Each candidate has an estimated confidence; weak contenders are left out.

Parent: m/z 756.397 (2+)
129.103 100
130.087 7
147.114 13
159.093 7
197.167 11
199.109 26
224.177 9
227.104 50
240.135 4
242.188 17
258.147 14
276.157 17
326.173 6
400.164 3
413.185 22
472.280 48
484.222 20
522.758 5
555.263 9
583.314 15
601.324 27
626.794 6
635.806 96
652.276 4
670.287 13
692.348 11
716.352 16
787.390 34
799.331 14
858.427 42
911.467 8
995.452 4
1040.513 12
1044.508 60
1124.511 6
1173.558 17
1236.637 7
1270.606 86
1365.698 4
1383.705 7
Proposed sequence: KLPEWAADEPVEK (prob. 99%)
PTMs: none
Calculated monoisotopic mass: 1510.7668 Da
Explained intensity: 93%
Residues whose order the peaks leave open: P10-V11
Peaks accounted for: y_1-H2O 129.103 | y_1-NH3 130.087 | y_1 147.114 | imm. W 159.093 | int(PE-CO) 199.109 | b_2-H2O 224.177 | int(PE) 227.104 | b_2 242.188 | y_2-H2O 258.147 | y_2 276.157 | int(EPV) 326.173 | int(PEW) 413.185 | y_4 472.280 | int(PEWA) 484.222 | y_9++ 522.758 | int(PEWAA) 555.263 | y_5-H2O 583.314 | y_5 601.324 | y_11++ 635.806 | int(PEWAAD) 670.287 | y_12++ 692.348 | y_6 716.352 | y_7 787.390 | y_8 858.427 | b_8 911.467 | b_9 1040.513 | y_9 1044.508 | y_10 1173.558 | b_11 1236.637 | y_11 1270.606

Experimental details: Origin (species): Homo sapiens. Fragmented by HCD.